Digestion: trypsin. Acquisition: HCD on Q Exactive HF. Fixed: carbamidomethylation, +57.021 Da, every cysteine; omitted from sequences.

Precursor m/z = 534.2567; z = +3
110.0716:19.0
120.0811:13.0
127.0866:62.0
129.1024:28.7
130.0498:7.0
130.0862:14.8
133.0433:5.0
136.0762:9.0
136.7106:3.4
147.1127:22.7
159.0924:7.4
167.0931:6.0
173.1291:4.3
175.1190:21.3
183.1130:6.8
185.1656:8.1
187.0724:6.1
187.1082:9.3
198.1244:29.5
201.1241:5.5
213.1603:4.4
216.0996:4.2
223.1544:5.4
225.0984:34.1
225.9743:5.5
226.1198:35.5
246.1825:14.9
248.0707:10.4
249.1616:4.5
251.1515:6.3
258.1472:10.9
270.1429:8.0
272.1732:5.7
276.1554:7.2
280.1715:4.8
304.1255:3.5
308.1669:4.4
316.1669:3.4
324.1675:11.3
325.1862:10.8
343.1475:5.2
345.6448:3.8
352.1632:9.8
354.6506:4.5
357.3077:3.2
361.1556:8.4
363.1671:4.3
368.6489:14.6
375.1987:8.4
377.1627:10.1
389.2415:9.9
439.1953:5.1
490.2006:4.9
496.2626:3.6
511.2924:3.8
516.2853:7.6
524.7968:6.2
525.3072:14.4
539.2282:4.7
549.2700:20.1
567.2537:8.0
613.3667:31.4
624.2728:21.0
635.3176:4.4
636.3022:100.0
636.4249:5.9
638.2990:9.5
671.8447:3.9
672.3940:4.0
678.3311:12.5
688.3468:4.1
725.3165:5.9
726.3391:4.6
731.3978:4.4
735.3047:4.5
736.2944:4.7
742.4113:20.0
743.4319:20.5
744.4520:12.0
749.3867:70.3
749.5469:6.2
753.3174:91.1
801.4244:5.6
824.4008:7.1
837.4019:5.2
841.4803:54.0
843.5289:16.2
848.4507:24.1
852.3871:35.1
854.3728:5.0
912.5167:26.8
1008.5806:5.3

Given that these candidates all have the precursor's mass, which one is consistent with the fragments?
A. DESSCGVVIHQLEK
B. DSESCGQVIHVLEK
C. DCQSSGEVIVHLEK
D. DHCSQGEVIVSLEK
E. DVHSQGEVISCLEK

Option E. b and y ions matched: 3 for A, 3 for B, 3 for C, 3 for D and 15 for E.

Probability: 90%
Explained peaks:
y5 636.30
b7 753.32
y6 749.39
b8 852.39
internal HS 225.10
y1-H2O 129.10
y7 848.45
y1 147.11
b6 624.27
y4 549.27
immonium H 110.07
y1-NH3 130.09
b7-NH3^2+ 368.65
a3 324.17
y2-H2O 258.15
internal SC 248.07
b7^2+ 377.16
y3 389.24
b3 352.16
a2 187.11
y6^2+ 375.20
internal ISC 361.16
internal VI-CO 185.17
b5 567.25
y2 276.16
internal IS-H2O 183.11
internal GE 187.07
internal IS 201.12
b4 439.20
immonium C(cam) 133.04
internal SCLE 490.20
b7-NH3 736.29
b7-H2O 735.30
internal VI 213.16
internal IS-CO 173.13
internal SQ 216.10
b6-NH3^2+ 304.13